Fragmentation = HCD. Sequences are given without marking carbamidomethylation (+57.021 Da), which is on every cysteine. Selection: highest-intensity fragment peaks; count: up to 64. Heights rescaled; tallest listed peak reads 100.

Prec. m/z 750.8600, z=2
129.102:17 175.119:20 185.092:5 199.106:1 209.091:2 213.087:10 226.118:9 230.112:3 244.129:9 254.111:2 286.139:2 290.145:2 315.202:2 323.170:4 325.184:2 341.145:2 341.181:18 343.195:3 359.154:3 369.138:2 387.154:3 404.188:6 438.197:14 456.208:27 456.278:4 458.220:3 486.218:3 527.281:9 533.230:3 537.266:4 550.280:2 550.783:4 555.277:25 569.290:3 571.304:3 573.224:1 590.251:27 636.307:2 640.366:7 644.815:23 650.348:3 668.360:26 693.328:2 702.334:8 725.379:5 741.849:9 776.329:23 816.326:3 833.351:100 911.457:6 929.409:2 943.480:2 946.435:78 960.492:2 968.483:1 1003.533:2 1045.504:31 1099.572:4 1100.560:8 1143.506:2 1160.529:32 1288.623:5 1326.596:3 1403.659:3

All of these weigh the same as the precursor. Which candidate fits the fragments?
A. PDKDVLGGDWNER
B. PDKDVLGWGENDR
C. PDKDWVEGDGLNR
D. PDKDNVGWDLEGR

Chosen: B (PDKDVLGWGENDR). Ion matches (b and y): 17 for A, 23 for B, 11 for C and 11 for D.

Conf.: firm
Fragment matches: 175.119 y1, 290.145 y2, 404.188 y3, 533.230 y4, 590.251 y5, 776.329 y6, 833.351 y7, 946.435 y8, 1045.504 y9, 1160.529 y10, 1288.623 y11, 644.815 y11^2, 1403.659 y12, 702.334 y12^2, 213.087 b2, 341.181 b3, 456.208 b4, 555.277 b5, 668.360 b6, 725.379 b7, 911.457 b8, 968.483 b9, 1326.596 b12, 573.224 y5-NH3, 816.326 y7-NH3, 929.409 y8-NH3, 1143.506 y10-NH3, 636.307 y11-NH3^2, 693.328 y12-H2O^2, 323.170 b3-H2O, 438.197 b4-H2O, 537.266 b5-H2O, 650.348 b6-H2O, 185.092 a2, 527.281 a5, 640.366 a6, 741.849 precursor-H2O^2, 244.129 internal DK, 343.195 internal KDV, 359.154 internal DKD, 456.278 internal KDVL